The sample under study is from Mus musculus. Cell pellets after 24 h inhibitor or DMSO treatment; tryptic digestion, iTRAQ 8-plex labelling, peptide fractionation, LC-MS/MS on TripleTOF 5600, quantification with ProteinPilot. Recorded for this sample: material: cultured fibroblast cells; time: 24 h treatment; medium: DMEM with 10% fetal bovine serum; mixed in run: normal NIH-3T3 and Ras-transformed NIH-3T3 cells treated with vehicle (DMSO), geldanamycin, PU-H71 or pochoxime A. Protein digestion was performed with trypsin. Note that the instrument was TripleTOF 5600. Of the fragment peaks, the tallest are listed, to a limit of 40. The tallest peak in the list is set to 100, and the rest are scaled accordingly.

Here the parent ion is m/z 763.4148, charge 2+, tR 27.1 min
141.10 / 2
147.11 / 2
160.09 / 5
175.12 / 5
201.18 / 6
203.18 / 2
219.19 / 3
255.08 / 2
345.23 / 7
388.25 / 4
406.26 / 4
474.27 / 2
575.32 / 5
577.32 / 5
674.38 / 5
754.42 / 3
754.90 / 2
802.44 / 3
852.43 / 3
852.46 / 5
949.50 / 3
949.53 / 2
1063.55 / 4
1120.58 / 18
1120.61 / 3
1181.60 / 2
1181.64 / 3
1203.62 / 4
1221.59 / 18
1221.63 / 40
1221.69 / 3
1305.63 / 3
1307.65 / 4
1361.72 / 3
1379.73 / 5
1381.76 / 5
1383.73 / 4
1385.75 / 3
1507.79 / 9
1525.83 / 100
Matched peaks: y1 175.12, y3 345.23, b1 406.26, y4 474.27, y5 575.32, b3 577.32, y6 674.38, precursor-H2O(2+) 754.42, precursor-NH3(2+) 754.90, y7 802.44, b5 852.46, y8 949.50, y9 1063.55, y10 1120.58, b8 1181.60, precursor 1525.83
Best candidate: (itraq8)-TGNFQVTELGR (confidence 99%)
Calculated monoisotopic mass: 1524.8203 Da; Protein: U5 small nuclear ribonucleoprotein 200 kDa helicase (Snrnp200, Q6P4T2); Position in protein: 976-986; Neutral mass: 1524.815 Da